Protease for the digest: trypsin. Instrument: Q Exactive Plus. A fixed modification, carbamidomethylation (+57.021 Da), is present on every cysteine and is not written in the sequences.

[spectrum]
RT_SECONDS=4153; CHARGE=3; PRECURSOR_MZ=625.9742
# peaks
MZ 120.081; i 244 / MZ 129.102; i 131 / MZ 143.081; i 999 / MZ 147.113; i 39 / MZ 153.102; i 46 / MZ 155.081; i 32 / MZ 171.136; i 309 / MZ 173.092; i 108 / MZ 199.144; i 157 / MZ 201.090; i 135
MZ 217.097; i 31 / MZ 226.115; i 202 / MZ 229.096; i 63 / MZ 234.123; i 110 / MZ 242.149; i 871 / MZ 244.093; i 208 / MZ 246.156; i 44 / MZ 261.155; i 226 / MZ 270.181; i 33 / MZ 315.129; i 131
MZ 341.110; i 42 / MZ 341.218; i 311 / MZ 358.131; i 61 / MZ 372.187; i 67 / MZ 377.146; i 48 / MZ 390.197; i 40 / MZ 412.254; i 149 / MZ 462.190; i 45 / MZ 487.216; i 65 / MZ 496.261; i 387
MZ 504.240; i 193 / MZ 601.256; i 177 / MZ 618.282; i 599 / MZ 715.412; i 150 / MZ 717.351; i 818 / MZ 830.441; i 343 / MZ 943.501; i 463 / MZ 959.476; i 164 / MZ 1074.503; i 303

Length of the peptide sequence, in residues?
Its length is 16 residues.

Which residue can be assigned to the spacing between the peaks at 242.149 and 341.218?
A difference of 99.069 is observed; it matches valine (V), residue mass 99.068.

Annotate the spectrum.
147.113	y1
261.155	y2
390.197	y3
504.240	y4
618.282	y5
717.351	y6
830.441	y7
959.476	y8
1074.503	y9
143.081	b1
242.149	b2
341.218	b3
412.254	b4
129.102	y1-H2O
372.187	y3-H2O
487.216	y4-NH3
601.256	y5-NH3
199.144	internal VV
244.093	internal EN
270.181	internal VVA
315.129	internal AEN
377.146	internal NFD
120.081	imm F

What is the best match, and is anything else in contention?
[Carbamyl]-VVVAENFDEIVNNENK
Chance of being right: 90%

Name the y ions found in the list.
y1, y2, y3, y4, y5, y6, y7, y8 and y9.